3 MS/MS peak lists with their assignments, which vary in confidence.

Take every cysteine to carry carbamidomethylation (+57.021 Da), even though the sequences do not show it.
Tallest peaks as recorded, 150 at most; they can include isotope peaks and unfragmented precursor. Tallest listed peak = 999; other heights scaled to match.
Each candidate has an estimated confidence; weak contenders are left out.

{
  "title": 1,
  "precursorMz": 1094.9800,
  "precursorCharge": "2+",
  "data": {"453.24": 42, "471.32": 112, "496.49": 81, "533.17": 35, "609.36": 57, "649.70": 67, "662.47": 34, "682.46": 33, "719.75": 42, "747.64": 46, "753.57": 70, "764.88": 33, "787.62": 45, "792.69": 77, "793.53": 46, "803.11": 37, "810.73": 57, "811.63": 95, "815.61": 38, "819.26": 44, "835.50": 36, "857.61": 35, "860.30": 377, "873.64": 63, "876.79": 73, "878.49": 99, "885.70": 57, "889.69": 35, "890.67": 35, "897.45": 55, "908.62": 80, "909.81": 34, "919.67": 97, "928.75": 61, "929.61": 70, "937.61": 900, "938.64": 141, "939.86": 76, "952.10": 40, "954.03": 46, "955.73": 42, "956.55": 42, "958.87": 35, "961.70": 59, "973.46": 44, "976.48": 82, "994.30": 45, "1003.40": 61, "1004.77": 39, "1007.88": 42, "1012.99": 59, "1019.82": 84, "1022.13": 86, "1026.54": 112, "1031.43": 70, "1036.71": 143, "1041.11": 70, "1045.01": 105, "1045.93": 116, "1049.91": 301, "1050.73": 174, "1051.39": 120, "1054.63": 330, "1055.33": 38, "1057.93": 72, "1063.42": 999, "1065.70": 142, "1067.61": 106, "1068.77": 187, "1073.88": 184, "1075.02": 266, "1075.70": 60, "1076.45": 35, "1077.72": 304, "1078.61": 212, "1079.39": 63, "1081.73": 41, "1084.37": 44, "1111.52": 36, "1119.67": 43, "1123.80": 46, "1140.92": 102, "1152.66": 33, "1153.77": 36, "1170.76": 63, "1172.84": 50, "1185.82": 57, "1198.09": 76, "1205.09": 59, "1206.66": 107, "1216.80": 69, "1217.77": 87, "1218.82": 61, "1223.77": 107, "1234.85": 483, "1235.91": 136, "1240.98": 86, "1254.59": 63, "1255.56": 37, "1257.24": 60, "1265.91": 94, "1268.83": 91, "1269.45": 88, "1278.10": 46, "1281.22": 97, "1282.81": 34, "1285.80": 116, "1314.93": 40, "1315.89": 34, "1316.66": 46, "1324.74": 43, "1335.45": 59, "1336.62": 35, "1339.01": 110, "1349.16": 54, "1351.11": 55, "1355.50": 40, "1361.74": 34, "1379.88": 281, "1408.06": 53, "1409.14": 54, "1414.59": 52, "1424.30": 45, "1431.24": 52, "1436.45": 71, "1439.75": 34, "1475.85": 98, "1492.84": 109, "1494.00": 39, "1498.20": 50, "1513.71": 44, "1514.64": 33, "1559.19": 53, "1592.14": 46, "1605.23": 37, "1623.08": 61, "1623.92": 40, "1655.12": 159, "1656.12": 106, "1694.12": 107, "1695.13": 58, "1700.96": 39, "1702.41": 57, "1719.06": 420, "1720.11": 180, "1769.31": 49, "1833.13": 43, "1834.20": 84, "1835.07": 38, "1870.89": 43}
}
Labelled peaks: y4 = 496.49, y6 +DA = 682.46, y7 +A = 753.57, y10 +MYW(diox) = 1265.91, y11 +N = 1379.88, y12 +L = 1492.84, y13 2+ +E = 811.63, y14 +P = 1719.06, y14 2+ = 860.30, y15 +N = 1833.13, b5 = 471.32, b8 +PEL = 810.73, b15 = 1694.12, y11-H2O = 1361.74, y12-NH3 = 1475.85, y14-H2O = 1700.96, b8-H2O = 792.69, y12 isotope = 1494.00, b15 isotope = 1695.13, y14 isotope = 1720.11
ID: SPATNPELNMYW(diox)ADATM(ox)TK - moderate; or SPATNPELNM(diox)YWADATM(ox)TK - very weak

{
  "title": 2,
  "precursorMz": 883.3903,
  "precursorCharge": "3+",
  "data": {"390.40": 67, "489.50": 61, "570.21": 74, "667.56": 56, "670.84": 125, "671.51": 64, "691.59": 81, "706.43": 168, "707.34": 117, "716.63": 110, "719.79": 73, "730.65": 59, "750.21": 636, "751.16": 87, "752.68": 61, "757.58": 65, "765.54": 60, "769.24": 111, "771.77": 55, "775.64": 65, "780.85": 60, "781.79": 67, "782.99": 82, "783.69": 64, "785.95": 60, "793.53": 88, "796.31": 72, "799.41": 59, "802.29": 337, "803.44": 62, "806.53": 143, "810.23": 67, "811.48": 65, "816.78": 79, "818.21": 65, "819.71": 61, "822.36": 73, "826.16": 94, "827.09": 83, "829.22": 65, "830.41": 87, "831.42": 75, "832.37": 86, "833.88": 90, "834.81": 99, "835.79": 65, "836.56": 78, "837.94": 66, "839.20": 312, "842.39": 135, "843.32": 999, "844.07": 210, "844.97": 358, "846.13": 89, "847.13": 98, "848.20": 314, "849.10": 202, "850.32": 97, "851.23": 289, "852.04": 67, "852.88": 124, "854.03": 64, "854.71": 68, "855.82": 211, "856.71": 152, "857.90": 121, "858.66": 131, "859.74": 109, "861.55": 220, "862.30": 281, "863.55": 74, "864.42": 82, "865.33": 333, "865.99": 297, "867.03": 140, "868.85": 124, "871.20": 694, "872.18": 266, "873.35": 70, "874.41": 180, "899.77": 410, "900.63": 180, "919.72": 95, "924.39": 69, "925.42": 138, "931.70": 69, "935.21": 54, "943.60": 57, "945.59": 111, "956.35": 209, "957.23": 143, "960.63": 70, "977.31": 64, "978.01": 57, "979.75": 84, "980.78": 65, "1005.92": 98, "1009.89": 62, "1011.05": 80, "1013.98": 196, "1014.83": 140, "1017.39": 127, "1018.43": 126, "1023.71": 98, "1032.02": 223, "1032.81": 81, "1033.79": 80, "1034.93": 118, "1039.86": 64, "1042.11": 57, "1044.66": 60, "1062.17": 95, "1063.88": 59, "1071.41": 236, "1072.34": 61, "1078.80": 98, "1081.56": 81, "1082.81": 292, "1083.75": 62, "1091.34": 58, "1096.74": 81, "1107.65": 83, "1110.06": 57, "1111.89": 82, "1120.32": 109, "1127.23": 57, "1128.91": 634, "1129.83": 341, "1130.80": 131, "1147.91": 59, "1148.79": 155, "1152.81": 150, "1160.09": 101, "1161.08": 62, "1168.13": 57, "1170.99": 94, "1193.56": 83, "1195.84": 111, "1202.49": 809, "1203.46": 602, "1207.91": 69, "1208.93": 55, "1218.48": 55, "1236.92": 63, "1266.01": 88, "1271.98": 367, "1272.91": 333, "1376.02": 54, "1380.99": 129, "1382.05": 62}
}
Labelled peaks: y9 = 1023.71, y12 2+ +SDD = 670.84, y13 2+ +A = 706.43, y14 2+ +S = 750.21, y15 2+ +W = 843.32, y16 2+ +L = 899.77, y20 2+ = 1128.91, y21 2+ +M(ox) = 1202.49, y22 3+ +E = 844.97, b15 2+ = 868.85, b10-NH3 = 1218.48
ID: NEM(ox)DDDLLWSASDDLGHGFHTVR with an M+2 precursor - very strong
Chemical formula: C112H164N32O41S | Source protein: Ricin B lectin domain-containing protein (SELMODRAFT_440692, D8RDR5)

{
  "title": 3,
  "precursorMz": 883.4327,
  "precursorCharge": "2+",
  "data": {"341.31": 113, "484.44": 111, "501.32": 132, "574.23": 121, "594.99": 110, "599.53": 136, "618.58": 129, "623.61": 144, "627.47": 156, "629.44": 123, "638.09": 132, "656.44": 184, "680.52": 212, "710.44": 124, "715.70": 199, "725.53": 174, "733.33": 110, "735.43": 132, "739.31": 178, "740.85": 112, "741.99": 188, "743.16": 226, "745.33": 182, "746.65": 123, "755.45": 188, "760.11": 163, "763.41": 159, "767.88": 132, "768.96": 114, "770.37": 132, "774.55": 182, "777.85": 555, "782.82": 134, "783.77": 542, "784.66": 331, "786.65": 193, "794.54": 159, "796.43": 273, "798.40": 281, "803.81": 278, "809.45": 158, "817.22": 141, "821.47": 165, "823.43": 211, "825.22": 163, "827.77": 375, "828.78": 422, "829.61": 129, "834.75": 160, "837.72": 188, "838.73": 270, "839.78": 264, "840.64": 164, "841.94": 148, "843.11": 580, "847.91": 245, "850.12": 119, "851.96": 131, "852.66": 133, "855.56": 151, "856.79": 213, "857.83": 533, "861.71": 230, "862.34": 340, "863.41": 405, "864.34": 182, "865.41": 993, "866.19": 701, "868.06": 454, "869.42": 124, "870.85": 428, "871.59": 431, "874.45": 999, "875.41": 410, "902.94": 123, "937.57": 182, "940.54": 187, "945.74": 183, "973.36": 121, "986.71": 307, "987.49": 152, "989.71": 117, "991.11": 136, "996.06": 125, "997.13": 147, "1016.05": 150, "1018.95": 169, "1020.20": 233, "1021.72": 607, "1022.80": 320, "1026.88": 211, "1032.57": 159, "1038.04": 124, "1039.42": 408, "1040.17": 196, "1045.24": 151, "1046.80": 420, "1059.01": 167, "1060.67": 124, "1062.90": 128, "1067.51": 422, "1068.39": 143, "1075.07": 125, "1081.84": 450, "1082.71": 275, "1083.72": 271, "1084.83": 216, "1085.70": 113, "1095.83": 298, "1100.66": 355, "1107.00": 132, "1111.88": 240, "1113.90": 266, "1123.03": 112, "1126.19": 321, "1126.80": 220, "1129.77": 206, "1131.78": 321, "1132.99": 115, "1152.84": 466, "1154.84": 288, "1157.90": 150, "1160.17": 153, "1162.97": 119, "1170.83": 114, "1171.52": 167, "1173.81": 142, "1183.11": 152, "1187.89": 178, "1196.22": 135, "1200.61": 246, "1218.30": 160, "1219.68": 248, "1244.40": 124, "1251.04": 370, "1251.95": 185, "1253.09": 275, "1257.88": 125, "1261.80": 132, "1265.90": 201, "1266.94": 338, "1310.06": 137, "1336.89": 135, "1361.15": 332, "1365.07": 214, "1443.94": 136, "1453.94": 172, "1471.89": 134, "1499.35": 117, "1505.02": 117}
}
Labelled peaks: y6 = 618.58, y7 +Q = 746.65, y9 +FQ = 1021.72, y10 +M = 1152.84, y11 +L = 1265.90, y12 +A = 1336.89, y14 2+ +NN(deam) = 783.77, b5 = 501.32, b7 +LM = 745.33, b11 = 1261.80, b14 +VSG = 1505.02, b5-NH3 = 484.44, y9 isotope = 1022.80
ID: AENN(deam)ALMFQQIVSGSR - weak; or AEN(deam)NALMFQQIVSGSR - weak
Source protein: Tyrosinase copper-binding domain-containing protein (SELMODRAFT_164684, D8QTP9)

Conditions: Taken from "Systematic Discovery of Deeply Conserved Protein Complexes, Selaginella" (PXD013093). The sample is from Selaginella moellendorffii. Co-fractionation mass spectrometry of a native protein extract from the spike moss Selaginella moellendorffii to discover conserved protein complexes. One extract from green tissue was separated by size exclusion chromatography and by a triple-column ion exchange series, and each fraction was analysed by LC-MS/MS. Peptides were generated by digestion with trypsin. Recorded on Orbitrap Fusion Lumos. MS2 resolution: low (0.5 m/z tolerance).